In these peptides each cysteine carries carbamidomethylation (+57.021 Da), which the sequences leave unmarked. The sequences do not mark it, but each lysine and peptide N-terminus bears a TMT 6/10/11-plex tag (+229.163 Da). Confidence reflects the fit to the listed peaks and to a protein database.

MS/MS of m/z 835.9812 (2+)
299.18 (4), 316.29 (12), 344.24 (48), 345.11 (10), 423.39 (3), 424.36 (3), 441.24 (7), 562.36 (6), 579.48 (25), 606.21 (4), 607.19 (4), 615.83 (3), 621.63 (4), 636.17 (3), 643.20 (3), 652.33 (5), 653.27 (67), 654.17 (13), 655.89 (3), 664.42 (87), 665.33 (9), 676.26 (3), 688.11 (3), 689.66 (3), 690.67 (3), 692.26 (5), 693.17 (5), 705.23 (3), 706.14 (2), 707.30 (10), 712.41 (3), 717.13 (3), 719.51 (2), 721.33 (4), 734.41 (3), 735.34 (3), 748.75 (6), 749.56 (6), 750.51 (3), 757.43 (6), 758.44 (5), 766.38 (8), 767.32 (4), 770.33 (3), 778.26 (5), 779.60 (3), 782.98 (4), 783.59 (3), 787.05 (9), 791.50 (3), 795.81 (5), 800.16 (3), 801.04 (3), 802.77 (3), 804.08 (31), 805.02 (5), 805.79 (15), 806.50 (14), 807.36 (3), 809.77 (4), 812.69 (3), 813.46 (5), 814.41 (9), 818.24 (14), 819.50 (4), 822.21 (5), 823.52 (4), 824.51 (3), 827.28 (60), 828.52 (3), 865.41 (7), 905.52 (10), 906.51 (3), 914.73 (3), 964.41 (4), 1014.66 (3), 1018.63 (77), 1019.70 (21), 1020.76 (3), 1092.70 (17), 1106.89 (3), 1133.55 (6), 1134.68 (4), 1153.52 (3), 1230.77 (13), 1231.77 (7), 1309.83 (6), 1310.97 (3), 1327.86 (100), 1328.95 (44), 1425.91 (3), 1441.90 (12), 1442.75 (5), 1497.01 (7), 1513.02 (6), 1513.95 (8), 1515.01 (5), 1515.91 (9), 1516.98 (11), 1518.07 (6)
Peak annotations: y5 (579.48) | y6 (707.30) | y7 (806.50) | y8 (905.52) | y9 (1018.63) | y11 (1230.77) | y11++ (615.83) | y12 (1327.86) | y12++ (664.42) | b1 (344.24) | b2 (441.24) | b4 (653.27) | b5 (766.38) | b8 (1092.70) | b12 (1497.01) | y5-NH3 (562.36) | y12-H2O (1309.83) | b2-NH3 (424.36) | a1 (316.29) | prec-H2O++ (827.28) | b4 M+1 (654.17) | b5 M+1 (767.32) | y7 M+1 (807.36) | y8 M+1 (906.51) | y9 M+1 (1019.70) | y11 M+1 (1231.77) | y12-H2O M+1 (1310.97) | y12 M+1 (1328.95)
Candidate: NPPDIVVQPGHIR
Est. probability: 0.99
Alternatives: -
Chemical formula: C72[13C]4H124N21[15N]O20; Matched intensity: 65%; Cleavages seen: 8 of 12; From protein: Myelin protein zero-like protein 1 (MPZL1, O95297); Order not fixed by the main ion series: P3-D4, P9-I12

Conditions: Source species: Homo sapiens. Sample conditions: material: cells (streptavidin-enriched proximity-labeled proteins); genotype: doxycycline-inducible AT1R-APEX overexpression; extract: biotin-streptavidin enrichment; method: TMT multiplexed labeling, Orbitrap. For digestion, trypsin was used. Tandem mass spectra were obtained by CID. The fragment scans are low resolution (about ±0.5 m/z).